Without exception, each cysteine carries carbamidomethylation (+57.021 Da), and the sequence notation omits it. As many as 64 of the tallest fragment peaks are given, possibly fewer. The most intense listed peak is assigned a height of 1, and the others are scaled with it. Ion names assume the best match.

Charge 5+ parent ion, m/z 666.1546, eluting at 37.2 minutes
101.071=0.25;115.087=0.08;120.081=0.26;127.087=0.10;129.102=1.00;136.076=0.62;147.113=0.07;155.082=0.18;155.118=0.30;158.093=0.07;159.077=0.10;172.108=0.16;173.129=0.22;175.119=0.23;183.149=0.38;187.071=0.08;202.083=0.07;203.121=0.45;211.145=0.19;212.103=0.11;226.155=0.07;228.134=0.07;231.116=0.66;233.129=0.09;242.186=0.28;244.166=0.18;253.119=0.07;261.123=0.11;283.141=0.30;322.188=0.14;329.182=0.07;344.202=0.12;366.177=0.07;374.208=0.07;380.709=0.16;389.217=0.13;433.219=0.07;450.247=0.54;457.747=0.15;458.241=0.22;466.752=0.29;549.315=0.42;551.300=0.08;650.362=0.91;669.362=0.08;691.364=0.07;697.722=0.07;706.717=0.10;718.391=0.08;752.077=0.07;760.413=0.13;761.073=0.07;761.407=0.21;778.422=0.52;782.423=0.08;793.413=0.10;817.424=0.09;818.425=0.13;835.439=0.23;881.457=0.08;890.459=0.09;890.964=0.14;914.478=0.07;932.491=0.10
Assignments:
650.36,y5+
231.12,b2+
136.08,imm. Y
450.25,y3+
778.42,y6+
203.12,a2+
549.32,y4+
183.15,PI-CO internal
283.14,PGQ internal
466.75,y8++
242.19,IK internal
120.08,imm. F
101.07,imm. Q
175.12,y1+
835.44,y7+
458.24,y8-NH3++
761.41,y6-NH3+
211.15,PI internal
155.08,PG internal
380.71,y6-H2O++
457.75,y8-H2O++
890.96,b15++ 13C
322.19,y2+
389.22,KPY internal
818.43,y7-NH3+
760.41,y6-H2O+
344.20,b3+
261.12,PY internal
212.10,NP internal
706.72,b18+++
127.09,PG-CO internal
932.49,y8+
817.42,y7-H2O+
890.46,b15++
233.13,PY-CO internal
881.46,b15-H2O++
782.42,b13++
718.39,b12++
228.13,b4-NH3++
374.21,PIY internal
914.48,y8-H2O+
761.07,b19+++
226.16,KP internal
158.09,y1-NH3+
433.22,y3-NH3+
329.18,VQT internal
Best candidate: VMIKPYKPMTFVQTDKPIYNPGQTVQFR (99%)
Formula: C154H240N38O40S2 | Explained intensity: 78% | Backbone bonds with an ion: 15 of 27 | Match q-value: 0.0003 | Protein match: Alpha-2-macroglobulin (LOC106580921, A0A1S3NRT6) | Location: 118-145 | Neutral mass: 3325.737 Da

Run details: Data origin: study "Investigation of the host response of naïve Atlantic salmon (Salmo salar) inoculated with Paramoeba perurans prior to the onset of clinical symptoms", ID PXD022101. This one is from Salmo salar. The peptides come from proteins digested with trypsin. Measured on Q Exactive (HCD).